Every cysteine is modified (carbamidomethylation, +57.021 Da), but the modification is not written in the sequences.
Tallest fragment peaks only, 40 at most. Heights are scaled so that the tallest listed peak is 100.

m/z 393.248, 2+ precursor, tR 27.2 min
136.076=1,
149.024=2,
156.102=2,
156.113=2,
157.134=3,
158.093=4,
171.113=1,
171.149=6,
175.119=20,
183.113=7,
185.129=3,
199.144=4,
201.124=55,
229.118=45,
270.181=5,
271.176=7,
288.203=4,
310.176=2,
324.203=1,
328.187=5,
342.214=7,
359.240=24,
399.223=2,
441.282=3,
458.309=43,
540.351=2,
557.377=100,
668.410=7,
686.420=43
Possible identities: {"EVVVALR": 0.55, "VEVVALR": 0.45}
What each peak is under the best match: y5 (557.377), a2 (201.124), b2 (229.118), y4 (458.309), y3 (359.240), y1 (175.119), y3-NH3 (342.214), y2-NH3 (271.176), internal VV-CO (171.149), internal VVA (270.181), b3 (328.187), internal VV (199.144), y2 (288.203), y1-NH3 (158.093), internal AL (185.129), internal AL-CO (157.134), y4-NH3 (441.282), b3-H2O (310.176), y5-NH3 (540.351), internal VA (171.113)

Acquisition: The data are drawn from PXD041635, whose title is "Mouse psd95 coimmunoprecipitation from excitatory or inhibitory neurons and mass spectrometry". The analysed material came from Mus musculus. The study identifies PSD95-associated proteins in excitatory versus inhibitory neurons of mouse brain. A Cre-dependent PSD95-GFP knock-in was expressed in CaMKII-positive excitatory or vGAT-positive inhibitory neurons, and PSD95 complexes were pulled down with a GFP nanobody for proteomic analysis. Digestion enzyme: trypsin. Acquisition details: instrument LTQ, fragmentation HCD.